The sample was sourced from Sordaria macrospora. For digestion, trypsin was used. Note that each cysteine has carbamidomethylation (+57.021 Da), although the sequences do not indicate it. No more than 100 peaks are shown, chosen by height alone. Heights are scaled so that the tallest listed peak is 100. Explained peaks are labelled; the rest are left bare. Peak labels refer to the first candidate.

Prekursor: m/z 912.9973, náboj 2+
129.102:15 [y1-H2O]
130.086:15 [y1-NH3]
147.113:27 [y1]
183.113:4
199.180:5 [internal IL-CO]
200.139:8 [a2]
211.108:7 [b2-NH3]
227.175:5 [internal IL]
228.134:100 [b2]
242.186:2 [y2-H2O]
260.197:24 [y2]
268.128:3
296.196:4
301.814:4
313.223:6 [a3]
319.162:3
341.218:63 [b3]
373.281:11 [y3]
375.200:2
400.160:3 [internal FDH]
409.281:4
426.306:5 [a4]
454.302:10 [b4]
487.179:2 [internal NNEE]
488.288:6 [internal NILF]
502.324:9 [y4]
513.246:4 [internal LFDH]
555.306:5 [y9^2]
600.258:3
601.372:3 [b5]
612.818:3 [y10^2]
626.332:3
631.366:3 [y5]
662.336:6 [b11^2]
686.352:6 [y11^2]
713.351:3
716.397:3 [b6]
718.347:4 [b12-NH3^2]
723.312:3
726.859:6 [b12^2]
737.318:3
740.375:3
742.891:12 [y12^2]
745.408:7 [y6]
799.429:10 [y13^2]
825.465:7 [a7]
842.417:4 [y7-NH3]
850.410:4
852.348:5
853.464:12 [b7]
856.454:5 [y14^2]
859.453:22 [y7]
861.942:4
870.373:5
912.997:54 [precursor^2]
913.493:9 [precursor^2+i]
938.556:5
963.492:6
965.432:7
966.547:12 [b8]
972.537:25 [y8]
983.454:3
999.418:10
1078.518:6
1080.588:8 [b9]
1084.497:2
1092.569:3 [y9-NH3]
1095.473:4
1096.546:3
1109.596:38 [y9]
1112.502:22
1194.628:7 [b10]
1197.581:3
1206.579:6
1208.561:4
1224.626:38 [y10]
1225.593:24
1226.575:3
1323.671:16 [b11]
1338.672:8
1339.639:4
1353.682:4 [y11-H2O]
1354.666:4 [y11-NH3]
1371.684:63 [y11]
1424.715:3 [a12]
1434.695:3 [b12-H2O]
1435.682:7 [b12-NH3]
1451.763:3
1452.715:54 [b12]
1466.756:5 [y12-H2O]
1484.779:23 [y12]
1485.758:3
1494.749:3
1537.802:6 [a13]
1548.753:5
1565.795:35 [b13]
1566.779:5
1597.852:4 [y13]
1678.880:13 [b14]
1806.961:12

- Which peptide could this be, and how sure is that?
  LNILFDHLNNEELIK - confident, 99%

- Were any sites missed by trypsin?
  Zero.

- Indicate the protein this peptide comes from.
  Protein transport protein SEC31 (SMACR_06728, A0A8S8ZL78), residues 1157 to 1171.

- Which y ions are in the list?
  y1, y2, y3, y4, y5, y6, y7, y8, y9, y10, y11, y12, y13 and y14.